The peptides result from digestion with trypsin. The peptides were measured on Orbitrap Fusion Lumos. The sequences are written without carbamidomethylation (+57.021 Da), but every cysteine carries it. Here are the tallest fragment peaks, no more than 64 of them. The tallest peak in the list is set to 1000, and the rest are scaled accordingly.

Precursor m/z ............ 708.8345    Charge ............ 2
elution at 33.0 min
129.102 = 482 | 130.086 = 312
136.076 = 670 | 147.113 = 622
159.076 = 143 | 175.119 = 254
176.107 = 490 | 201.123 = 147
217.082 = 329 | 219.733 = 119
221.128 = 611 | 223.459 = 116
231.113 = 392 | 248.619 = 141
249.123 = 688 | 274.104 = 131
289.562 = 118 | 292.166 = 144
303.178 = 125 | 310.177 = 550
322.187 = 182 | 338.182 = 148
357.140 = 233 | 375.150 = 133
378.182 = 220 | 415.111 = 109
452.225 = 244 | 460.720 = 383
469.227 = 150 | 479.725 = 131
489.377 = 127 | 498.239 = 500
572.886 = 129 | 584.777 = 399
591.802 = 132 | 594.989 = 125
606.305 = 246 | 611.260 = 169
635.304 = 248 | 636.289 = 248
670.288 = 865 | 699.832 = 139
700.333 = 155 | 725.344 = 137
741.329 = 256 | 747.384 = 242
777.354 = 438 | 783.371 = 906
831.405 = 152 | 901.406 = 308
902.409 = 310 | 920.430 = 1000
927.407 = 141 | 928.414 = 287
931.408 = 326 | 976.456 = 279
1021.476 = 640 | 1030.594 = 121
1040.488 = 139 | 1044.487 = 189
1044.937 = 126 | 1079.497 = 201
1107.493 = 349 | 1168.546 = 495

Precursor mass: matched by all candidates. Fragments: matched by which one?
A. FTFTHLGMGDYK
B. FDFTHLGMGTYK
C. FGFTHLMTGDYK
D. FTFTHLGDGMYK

Answer: D
b and y ions with a match: 13 for A, 4 for B, 4 for C and 15 for D.

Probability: 0.99
Explained peaks: y1-H2O (129.102), y1-NH3 (130.086), imm. Y (136.076), y1 (147.113), a2 (221.128), b2-H2O (231.113), b2 (249.123), y2-H2O (292.166), y2 (310.177), b3-H2O (378.182), y8++ (460.720), b9-H2O++ (479.725), y4 (498.239), y10++ (584.777), y11++ (635.304), y6 (670.288), prec-H2O++ (699.832), prec-H2O++ iso1 (700.333), b6 (747.384), y7 (783.371), y8 (920.430), b9 (976.456), y9 (1021.476), a10 (1079.497), b10 (1107.493), y10 (1168.546)